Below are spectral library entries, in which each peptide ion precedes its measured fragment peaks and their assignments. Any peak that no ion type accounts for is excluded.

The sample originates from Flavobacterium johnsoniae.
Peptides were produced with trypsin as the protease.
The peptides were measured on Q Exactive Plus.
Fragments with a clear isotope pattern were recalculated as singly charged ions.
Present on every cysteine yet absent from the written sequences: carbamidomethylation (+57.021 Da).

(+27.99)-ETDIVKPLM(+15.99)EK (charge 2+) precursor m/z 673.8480
102.055 = 2 imm. E
129.102 = 23 y1-H2O+
130.086 = 6 y1-NH3+
147.113 = 12 y1+
201.123 = 5 internal-DI-CO
217.082 = 4 internal-TD
228.170 = 6 internal-VK
229.118 = 3 internal-DI
231.096 = 2 a2+
241.082 = 9 b2-H2O+
258.144 = 6 y2-H2O+
259.092 = 8 b2+
276.155 = 3 y2+
346.123 = 2 a3+
356.108 = 33 b3-H2O+
358.179 = 3 internal-PLM(+15.99)
359.191 = 4 y3-CH4SO+
374.119 = 42 b3+
423.191 = 5 y3+
455.291 = 4 y8-CH4SO++
459.208 = 18 a4+
487.205 = 31 b4+
487.289 = 6 y8++
544.806 = 4 y9++
569.329 = 23 y5-CH4SO+
586.271 = 4 b5+
615.317 = 6 y5-H2O+
633.327 = 59 y5+
697.424 = 15 y6-CH4SO+
743.411 = 3 y6-H2O+
761.422 = 38 y6+
796.493 = 19 y7-CH4SO+
842.472 = 3 y7-H2O+
860.489 = 41 y7+
909.573 = 2 y8-CH4SO+
973.566 = 7 y8+
1024.601 = 6 y9-CH4SO+
1088.604 = 2 y9+
1189.647 = 8 y10+
1346.682 = 100 parent+
Chance of being right: 90%

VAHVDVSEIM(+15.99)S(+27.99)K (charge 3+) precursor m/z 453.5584
102.055 = 14 imm. E
110.071 = 21 imm. H
129.102 = 39 y1-H2O+
130.086 = 21 y1-NH3+
143.118 = 7 a2+
147.113 = 29 y1+
189.086 = 8 internal-SE-CO
199.070 = 7 internal-SE-H2O
209.103 = 7 internal-AH
217.081 = 10 internal-SE
261.636 = 8 b5++
262.138 = 10 y2+
308.171 = 24 b3+
345.178 = 8 y3-CH4SO+
352.161 = 11 internal-HVD
407.240 = 7 b4+
409.174 = 21 y3+
423.199 = 9 internal-AHVD
458.261 = 13 y4-CH4SO+
504.254 = 4 b5-H2O+
522.265 = 100 b5+
587.304 = 8 y5-CH4SO+
621.335 = 13 b6+
633.293 = 7 y5-H2O+
651.297 = 15 y5+
674.331 = 9 y6-CH4SO+
690.351 = 8 b7-H2O+
738.331 = 13 y6+
Chance of being right: 85%